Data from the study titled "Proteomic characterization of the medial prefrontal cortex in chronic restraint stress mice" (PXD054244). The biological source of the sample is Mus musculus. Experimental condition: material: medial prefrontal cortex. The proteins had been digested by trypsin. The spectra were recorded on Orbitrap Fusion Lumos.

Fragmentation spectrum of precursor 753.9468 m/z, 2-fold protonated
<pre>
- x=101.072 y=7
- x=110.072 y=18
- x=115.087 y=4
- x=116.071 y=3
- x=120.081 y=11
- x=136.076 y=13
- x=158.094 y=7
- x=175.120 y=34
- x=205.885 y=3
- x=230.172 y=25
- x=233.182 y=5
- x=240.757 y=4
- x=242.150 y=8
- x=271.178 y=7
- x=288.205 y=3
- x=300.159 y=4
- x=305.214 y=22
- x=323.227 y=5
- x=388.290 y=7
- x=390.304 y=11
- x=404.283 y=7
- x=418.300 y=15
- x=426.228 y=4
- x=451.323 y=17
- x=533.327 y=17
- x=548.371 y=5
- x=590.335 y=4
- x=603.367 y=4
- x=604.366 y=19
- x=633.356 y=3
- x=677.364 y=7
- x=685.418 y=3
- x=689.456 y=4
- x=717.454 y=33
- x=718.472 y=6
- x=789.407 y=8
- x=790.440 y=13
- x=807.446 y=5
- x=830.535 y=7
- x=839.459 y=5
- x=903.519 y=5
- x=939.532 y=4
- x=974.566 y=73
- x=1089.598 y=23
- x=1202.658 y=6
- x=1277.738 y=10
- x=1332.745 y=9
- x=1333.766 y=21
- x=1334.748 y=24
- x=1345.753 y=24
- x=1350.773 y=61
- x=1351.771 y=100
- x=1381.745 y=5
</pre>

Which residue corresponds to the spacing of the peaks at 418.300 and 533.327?
The gap is 115.027, which matches aspartate (D), residue mass 115.027.

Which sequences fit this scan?
[+304.2071]-IDAILSSSQIR - 0.99

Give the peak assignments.
175.120: y1 +R, 288.205: y2 +I, 590.335: y5 +SSQ, 677.364: y6 +S, 790.440: y7 +L, 903.519: y8 +I, 974.566: y9 +A, 1089.598: y10 +D, 418.300: b1 +[+304.2071]-I, 533.327: b2 +D, 604.366: b3 +A, 717.454: b4 +I, 830.535: b5 +L, 158.094: y1-NH3, 271.178: y2-NH3, 1202.658: b9-NH3, 390.304: a1, 689.456: a4, 300.159: int. DAI, 101.072: Q immonium, 305.214: whole tag